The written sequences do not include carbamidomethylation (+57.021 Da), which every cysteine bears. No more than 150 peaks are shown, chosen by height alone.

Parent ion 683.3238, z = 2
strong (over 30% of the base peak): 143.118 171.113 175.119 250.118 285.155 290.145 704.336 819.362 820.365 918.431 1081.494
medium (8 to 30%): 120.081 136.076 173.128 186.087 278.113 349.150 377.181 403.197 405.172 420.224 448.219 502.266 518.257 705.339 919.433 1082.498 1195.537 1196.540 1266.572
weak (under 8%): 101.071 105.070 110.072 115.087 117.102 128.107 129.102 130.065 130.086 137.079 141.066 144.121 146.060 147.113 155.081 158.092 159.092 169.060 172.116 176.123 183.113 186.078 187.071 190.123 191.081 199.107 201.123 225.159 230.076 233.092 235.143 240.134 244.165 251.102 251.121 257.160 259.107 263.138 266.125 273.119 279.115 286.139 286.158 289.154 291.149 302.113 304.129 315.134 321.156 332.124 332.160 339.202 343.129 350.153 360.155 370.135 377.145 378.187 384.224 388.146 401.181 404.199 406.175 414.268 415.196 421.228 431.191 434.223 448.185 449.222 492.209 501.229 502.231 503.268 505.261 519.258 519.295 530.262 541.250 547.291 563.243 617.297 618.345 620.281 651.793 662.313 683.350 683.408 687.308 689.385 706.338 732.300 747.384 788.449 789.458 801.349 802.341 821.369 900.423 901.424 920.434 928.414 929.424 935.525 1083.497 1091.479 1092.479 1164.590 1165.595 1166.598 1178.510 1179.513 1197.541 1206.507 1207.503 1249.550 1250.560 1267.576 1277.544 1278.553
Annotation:
819.36: y6
918.43: y7
704.34: y5
285.16: b3
290.15: y2
1081.49: y8
171.11: b2
250.12: internal NY-CO
820.37: y6 isotope
143.12: a2
175.12: y1
1195.54: y9
919.43: y7 isotope
420.22: a4
1196.54: y9 isotope
705.34: y5 isotope
136.08: imm Y
448.22: b4
1082.50: y8 isotope
518.26: y4
278.11: internal NY
405.17: y3
186.09: internal AN
1266.57: y10
349.15: internal ANY
377.18: internal NYV
1267.58: y10 isotope
1178.51: y9-NH3
431.19: b4-NH3
235.14: internal YV-CO
286.16: b3 isotope
1249.55: y10-NH3
159.09: imm W
302.11: internal DW
1179.51: y9-NH3 isotope
291.15: y2 isotope
1250.56: y10-NH3 isotope
263.14: internal YV
251.12: internal NY-CO isotope
388.15: y3-NH3
421.23: a4 isotope
821.37: y6 2nd isotope
802.34: y6-NH3
257.16: a3
273.12: y2-NH3
449.22: b4 isotope
158.09: y1-NH3
519.26: y4 isotope
900.42: y7-H2O
279.12: internal NY isotope
401.18: y6-H2O^2
801.35: y6-H2O
406.18: y3 isotope
415.20: internal DWI
920.43: y7 2nd isotope
547.29: b5
492.21: internal NYVD
144.12: a2 isotope
687.31: y5-NH3
662.31: b6
706.34: y5 2nd isotope
501.23: y4-NH3
350.15: internal ANY isotope
1197.54: y9 2nd isotope
530.26: b5-NH3
1083.50: y8 2nd isotope
901.42: y7-H2O isotope
519.30: a5
137.08: imm Y isotope
172.12: b2 isotope
176.12: y1 isotope
378.19: internal NYV isotope
502.23: y4-NH3 isotope
541.25: y8^2
Leading candidate: VANYVDWIN(deam)DR
ID confidence: 0.99
Other contenders: none in contention
Modifications: deamidation on N9
Elemental formula: C61H88N16O20
Error: -2.2 ppm
Backbone bonds with an ion: 10 of 10
Protein: Hepatocyte growth factor activator serine protease (HGFAC, Q04756)
Residues: 634-644
Residues whose order the peaks leave open: none

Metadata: Source organism: Homo sapiens. The sample: extract: depleted plasma, basic reversed-phase peptide fraction; fraction: 7. Proteins were subjected to digestion with trypsin. Acquired with HCD fragmentation.